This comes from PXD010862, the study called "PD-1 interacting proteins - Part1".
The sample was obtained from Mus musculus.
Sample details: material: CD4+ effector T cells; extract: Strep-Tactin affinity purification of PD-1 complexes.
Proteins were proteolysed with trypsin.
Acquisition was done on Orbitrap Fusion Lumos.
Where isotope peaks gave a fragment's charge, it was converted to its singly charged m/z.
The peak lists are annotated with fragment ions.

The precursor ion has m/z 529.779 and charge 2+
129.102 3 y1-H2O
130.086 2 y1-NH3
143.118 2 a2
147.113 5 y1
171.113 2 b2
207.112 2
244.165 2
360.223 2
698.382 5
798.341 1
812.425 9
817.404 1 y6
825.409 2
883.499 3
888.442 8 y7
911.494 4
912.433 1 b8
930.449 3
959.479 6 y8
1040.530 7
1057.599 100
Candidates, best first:
1. VAAYDKLEK and a sodium ion in place of a proton (+21.982 Da), position not fixed by the fragments 90%
Source protein: Myosin-9 (Myh9, Q8VDD5)
Position in protein: 1405-1413